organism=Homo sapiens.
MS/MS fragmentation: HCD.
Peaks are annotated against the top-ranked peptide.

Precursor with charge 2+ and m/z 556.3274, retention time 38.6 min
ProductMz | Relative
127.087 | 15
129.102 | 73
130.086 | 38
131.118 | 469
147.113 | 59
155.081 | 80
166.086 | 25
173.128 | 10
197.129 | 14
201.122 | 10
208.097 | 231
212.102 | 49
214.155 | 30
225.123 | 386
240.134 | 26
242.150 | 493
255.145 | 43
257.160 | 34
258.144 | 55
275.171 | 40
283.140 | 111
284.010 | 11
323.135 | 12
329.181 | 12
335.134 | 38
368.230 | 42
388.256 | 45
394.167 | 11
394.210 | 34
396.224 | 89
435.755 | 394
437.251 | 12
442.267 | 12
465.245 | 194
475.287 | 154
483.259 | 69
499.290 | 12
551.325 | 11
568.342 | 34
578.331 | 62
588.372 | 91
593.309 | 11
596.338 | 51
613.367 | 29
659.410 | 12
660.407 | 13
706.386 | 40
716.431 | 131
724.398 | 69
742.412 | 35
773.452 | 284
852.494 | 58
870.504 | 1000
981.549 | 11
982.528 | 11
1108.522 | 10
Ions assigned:
internal-PG-CO 127.09
y1-H2O 129.10
y1-NH3 130.09
y1 147.11
internal-PG 155.08
internal-LS-CO 173.13
internal-LS 201.12
internal-PGG 212.10
a2 214.16
b2-NH3 225.12
b2 242.15
y2-H2O 257.16
y2-NH3 258.14
y2 275.17
internal-QPG 283.14
internal-SLQ 329.18
a4 368.23
y3 388.26
b4 396.22
y9++ 435.76
internal-LSLQ 442.27
y4 475.29
internal-PGGALS 483.26
y5 588.37
y6 659.41
b8-H2O 706.39
y7 716.43
b8 724.40
y8 773.45
y9-H2O 852.49
y9 870.50
Peptide call: LQPGGALSLQK
How sure: 99%
Alternative assignments: none in contention
Theoretical neutral mass: 1110.6397 Da | Mass error: +0.5 ppm | Backbone bonds with an ion: 9 of 10 | Protein match: G protein pathway suppressor 2 (GPS2, Q13227) | Observed mass: 1110.640 Da | Residues the ladder does not order: L1-Q2